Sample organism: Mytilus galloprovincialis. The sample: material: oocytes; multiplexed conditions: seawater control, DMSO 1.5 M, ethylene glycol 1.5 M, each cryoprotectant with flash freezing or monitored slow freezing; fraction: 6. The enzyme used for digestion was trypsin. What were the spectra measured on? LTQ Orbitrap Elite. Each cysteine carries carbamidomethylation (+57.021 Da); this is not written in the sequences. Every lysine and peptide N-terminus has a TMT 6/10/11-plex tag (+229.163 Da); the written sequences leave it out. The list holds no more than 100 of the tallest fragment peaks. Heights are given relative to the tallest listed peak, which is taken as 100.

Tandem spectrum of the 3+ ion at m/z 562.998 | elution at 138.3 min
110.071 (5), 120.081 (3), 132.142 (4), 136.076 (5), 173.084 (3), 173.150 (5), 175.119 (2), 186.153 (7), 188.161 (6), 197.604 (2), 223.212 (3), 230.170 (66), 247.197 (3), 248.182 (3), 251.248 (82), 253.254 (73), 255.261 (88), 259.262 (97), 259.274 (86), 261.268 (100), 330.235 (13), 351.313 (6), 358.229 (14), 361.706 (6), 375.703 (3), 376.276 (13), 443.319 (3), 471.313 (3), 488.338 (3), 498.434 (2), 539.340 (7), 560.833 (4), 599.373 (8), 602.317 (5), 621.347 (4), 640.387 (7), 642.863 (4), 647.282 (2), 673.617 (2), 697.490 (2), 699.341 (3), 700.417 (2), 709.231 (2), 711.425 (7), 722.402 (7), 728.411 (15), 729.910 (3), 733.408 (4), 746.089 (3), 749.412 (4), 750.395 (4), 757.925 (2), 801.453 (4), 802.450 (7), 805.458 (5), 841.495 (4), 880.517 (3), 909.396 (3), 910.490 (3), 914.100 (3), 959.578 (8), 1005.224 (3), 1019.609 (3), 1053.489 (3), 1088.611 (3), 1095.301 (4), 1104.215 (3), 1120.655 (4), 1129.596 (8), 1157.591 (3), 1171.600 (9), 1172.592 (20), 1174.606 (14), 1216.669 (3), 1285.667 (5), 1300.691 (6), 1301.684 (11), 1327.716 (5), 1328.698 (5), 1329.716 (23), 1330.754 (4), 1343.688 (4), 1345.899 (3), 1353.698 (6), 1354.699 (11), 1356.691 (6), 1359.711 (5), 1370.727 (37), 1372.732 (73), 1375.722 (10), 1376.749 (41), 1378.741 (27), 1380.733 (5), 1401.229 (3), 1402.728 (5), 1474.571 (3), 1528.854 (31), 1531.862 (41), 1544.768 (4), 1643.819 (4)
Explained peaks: no assignments
Peptide candidates: no reliable match
Measured neutral mass: 1685.972 Da